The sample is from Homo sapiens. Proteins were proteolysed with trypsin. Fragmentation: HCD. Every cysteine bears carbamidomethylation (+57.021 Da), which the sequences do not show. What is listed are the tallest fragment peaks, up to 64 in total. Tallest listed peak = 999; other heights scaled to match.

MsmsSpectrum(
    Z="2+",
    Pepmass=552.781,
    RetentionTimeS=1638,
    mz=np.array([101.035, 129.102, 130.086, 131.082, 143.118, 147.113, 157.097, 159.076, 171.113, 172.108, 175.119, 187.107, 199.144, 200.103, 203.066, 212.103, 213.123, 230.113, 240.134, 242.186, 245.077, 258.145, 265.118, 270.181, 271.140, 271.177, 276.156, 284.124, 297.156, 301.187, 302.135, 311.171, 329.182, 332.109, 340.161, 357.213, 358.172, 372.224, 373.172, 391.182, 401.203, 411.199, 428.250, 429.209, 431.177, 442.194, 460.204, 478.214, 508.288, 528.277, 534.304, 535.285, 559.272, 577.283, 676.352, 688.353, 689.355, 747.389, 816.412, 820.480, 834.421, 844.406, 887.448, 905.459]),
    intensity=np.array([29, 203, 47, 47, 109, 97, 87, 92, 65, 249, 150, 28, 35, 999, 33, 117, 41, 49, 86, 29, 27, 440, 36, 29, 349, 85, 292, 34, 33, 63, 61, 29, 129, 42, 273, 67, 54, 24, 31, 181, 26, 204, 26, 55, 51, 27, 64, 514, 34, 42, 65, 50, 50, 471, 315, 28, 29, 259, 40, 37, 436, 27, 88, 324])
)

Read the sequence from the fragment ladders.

A precursor at m/z 552.781 with charge 2+ means a neutral mass of 1103.547 Da.

y series, read from the C-terminus, beginning at water plus a proton (19.018):
y1 147.113: +128.095 = K
y2 276.156: +129.043 = E
y3 391.182: +115.026 = D
y4 478.214: +87.032 = S
y5 577.283: +99.069 = V
y6 676.352: +99.069 = V
y7 747.389: +71.037 = A
y8 834.421: +87.032 = S
y9 905.459: +71.038 = A
Spacing between the final y ion and MH+: 199.10 = a gap that fits A + Q (order open)

The b ladder begins at 1.007 (a proton) and is read from the N-terminus:
b1 101.035: +100.028 = G with the terminal +43.01
b2 200.103: +99.068 = V
b3 271.140: +71.037 = A
b4 358.172: +87.032 = S
b5 429.209: +71.037 = A
b6 528.277: +99.068 = V

So the match is [+43.0058]-GVASAVVSDEK, and its mass works out to 1103.546 Da.

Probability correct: 0.99
Interpreted peaks: 101.035 -> b1+ | 129.102 -> y1-H2O+ | 130.086 -> y1-NH3+ | 131.082 -> int AS-CO | 143.118 -> int VA-CO | 147.113 -> y1+ | 159.076 -> int AS | 171.113 -> int VA | 172.108 -> a2+ | 187.107 -> int VS | 199.144 -> int VV | 200.103 -> b2+ | 203.066 -> int SD | 212.103 -> int ASA-H2O | 230.113 -> int ASA | 245.077 -> int DE | 258.145 -> y2-H2O+ | 270.181 -> int AVV | 271.140 -> b3+ | 276.156 -> y2+ | 284.124 -> int VSD-H2O | 302.135 -> int VSD | 329.182 -> int VASA | 332.109 -> int SDE | 340.161 -> b4-H2O+ | 357.213 -> int SAVV | 358.172 -> b4+ | 373.172 -> y3-H2O+ | 391.182 -> y3+ | 401.203 -> int VVSD | 411.199 -> b5-H2O+ | 429.209 -> b5+ | 431.177 -> int VSDE | 460.204 -> y4-H2O+ | 478.214 -> y4+ | 528.277 -> b6+ | 559.272 -> y5-H2O+ | 577.283 -> y5+ | 676.352 -> y6+ | 747.389 -> y7+ | 816.412 -> y8-H2O+ | 834.421 -> y8+ | 887.448 -> y9-H2O+ | 905.459 -> y9+